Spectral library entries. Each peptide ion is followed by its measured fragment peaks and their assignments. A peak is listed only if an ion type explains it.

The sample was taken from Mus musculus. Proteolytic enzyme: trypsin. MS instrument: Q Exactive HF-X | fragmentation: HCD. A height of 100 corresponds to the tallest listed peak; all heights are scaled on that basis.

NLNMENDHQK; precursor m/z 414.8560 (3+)
86.097 66 imm L/I
87.056 38 a(1)
88.040 63 imm D
104.053 34 imm M
110.072 53 imm H
129.102 60 y(1)-18
147.113 37 y(1)
200.140 100 a(2)
211.109 21 b(2)-17
228.134 20 b(2)
258.145 18 y(2)-17
376.670 23 y(6)-18(2+)
412.231 18 y(3)
527.260 6 y(4)
556.252 8 y(9)-17(2+)
623.291 3 y(5)-18
641.300 18 y(5)
752.334 12 y(6)-18
770.342 25 y(6)
901.382 6 y(7)
Est. probability: 0.99

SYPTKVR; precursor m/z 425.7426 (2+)
70.066 38 imm P
72.081 5 imm V
74.061 9 imm T
84.081 13 imm K-17
136.076 15 imm Y
175.120 14 y(1)
223.108 100 a(2)
251.102 4 b(2)
300.695 64 y(5)(2+)
382.228 2 y(6)(2+)
402.284 8 y(3)
503.331 14 y(4)
582.371 3 y(5)-18
600.384 52 y(5)
Est. probability: 0.99

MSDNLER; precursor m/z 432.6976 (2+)
60.045 18 imm S
86.097 18 imm L/I
104.053 100 imm M
175.119 26 y(1)
191.085 25 a(2)
219.080 8 b(2)
287.134 3 y(2)-17
304.161 7 y(2)
317.110 3 int(SDN)
417.244 8 y(3)
514.265 3 y(4)-17
531.289 23 y(4)
646.315 23 y(5)
715.343 3 y(6)-18
733.347 50 y(6)
Est. probability: 0.99

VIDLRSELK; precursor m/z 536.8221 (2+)
84.045 12 imm E-18
84.081 29 imm K-17
86.097 100 imm L/I
88.040 3 imm D
129.102 53 y(1)-18
147.113 25 y(1)
185.165 31 a(2)
213.160 7 b(2)
260.197 11 y(2)
373.233 6 y(6)(2+)
487.288 5 y(8)(2+)
745.464 5 y(6)
813.446 8 b(7)
860.484 15 y(7)
926.533 3 b(8)
973.576 3 y(8)
Est. probability: 0.98

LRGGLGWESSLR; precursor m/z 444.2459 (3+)
159.092 100 imm W
175.119 59 y(1)
288.203 15 y(2)
375.235 25 y(3)
462.267 93 y(4)
526.347 13 a(6)
554.341 71 b(6)
573.297 22 y(5)-18
591.309 61 y(5)
712.422 21 a(7)
740.414 27 b(7)
Est. probability: 0.99